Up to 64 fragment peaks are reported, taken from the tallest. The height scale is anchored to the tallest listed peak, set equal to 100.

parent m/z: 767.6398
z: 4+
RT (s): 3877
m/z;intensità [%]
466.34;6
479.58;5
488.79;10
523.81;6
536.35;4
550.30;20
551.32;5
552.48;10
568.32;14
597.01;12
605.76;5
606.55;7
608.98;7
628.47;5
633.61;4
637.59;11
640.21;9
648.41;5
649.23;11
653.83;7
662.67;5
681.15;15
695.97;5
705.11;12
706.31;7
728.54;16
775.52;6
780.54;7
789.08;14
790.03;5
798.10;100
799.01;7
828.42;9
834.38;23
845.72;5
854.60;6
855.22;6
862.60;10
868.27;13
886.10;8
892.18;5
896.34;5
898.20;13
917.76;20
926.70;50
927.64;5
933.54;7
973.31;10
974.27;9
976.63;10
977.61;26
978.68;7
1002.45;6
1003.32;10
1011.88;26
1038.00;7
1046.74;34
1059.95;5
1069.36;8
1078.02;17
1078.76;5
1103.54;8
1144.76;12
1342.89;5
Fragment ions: 466.34 (y4+) | 780.54 (y7+ +VNT) | 976.63 (y9+ +PV) | 488.79 (y9++) | 705.11 (y12++ +ERF) | 798.10 (y14++ +GE) | 854.60 (y15++ +L) | 898.20 (y16++ +S) | 926.70 (y17++ +G) | 1011.88 (y19++ +GL) | 834.38 (y25+++) | 568.32 (b9+) | 933.54 (b14+) | 1103.54 (b16+ +LG) | 552.48 (b16++) | 608.98 (b17++ +L) | 637.59 (b18++ +G) | 681.15 (b19++ +S) | 973.31 (b24++) | 1144.76 (b27++ +FPV) | 862.60 (y8-NH3+) | 917.76 (y17-H2O++) | 728.54 (b20-H2O++) | 550.30 (b9-H2O+ or y5-NH3+) | 1046.74 (b25++ or b15+)
Peptide matches:
#1 GGGGPGGGAPGGPGLGLGSLGEERFPVVNTAYGR [strong, 90%]
Modifications: none
Molecular formula: C133H207N41O43
Precursor mass error: +1.0 ppm
Bonds covered: 13 of 33
Neutral mass: 3066.530 Da

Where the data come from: Protease used: trypsin. Fragment masses are of low resolution, good to about 0.5 m/z.